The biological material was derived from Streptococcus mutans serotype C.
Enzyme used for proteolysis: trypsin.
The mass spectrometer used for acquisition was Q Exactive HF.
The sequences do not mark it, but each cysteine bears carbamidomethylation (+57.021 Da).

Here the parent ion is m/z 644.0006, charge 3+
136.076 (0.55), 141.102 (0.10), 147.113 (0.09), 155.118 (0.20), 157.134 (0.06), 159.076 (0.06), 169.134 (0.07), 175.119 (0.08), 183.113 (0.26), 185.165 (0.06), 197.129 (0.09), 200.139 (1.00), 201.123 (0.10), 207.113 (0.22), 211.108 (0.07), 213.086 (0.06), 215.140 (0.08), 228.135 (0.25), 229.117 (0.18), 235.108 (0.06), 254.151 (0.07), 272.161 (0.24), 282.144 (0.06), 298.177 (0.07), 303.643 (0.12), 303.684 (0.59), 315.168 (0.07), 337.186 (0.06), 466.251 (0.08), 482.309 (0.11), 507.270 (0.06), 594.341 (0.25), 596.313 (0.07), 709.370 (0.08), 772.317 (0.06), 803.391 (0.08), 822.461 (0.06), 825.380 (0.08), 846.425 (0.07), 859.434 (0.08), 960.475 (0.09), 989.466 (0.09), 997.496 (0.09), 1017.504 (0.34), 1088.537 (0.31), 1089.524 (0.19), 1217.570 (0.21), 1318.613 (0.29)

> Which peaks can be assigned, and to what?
{"147.11": "y1 +K", "482.31": "y4 +HVV", "859.43": "y7 +DFD", "960.48": "y8 +T", "1017.50": "y9 +G", "1088.54": "y10 +A", "1217.57": "y11 +E", "1318.61": "y12 +T", "228.14": "b2 +NI", "315.17": "b3 +S", "211.11": "b2-NH3", "200.14": "a2", "254.15": "ISA-H2O internal", "272.16": "ISA internal"}

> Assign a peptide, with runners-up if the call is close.
NISAILTEAGTDFDHVVK
P(correct): 0.99

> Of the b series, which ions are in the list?
b2 and b3.